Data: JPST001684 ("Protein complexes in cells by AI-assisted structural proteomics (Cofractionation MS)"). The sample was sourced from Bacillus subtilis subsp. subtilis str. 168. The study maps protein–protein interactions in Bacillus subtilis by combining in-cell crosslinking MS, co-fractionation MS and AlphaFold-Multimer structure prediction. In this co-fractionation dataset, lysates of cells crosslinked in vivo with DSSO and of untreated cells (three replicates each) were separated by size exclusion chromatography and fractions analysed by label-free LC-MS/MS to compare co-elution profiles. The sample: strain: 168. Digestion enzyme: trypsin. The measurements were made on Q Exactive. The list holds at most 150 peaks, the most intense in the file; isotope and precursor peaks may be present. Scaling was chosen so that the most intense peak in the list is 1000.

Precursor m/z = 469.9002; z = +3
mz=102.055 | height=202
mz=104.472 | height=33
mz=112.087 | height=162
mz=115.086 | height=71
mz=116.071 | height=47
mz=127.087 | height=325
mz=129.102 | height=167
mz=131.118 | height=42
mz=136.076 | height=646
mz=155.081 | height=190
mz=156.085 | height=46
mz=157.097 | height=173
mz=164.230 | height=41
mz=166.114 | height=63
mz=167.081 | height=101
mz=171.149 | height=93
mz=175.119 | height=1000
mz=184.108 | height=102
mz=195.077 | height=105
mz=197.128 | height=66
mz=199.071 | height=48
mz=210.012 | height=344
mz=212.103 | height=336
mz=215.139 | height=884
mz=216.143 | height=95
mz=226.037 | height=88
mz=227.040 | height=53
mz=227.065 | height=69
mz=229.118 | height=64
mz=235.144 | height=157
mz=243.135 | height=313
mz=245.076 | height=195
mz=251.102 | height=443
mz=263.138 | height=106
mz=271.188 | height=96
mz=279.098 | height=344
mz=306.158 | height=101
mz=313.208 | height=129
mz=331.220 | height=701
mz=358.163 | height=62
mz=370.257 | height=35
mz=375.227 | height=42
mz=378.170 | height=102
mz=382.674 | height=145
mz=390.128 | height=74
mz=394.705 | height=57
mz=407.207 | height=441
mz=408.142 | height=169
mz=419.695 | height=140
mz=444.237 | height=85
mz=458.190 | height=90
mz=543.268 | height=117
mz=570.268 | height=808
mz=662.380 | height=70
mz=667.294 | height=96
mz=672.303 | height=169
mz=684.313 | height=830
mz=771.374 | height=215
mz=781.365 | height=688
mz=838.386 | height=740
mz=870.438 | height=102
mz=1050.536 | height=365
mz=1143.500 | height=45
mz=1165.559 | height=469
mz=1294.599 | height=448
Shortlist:
#1 IEDYVVENDRR (0.99)
Elemental formula: C59H94N18O22; Calculated mass: 1406.6790 Da; Precursor error: -0.2 ppm; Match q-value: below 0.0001; Source protein: 2,3,4,5-tetrahydropyridine-2,6-dicarboxylate N-acetyltransferase (dapH, O34981); Location: 68-78; Organism: Bacillus subtilis; Measured neutral mass: 1406.679 Da; Residues the ladder does not order: V6-D9
Labelled peaks:
102.055,Imm-E
112.087,Imm-R-NH3
136.076,Imm-Y
166.114,y2++
175.119,y1
215.139,a2
216.143,a2 13C
243.135,b2
313.208,y2-H2O
331.220,y2
358.163,b3
378.170,internal-DYV
390.128,internal-EDY-H2O
394.705,y6++
408.142,internal-EDY
444.237,y7++
458.190,internal-VEND
543.268,y4-NH3
672.303,y5-NH3
771.374,y6-NH3
870.438,y7-NH3
1050.536,y8
1165.559,y9
1294.599,y10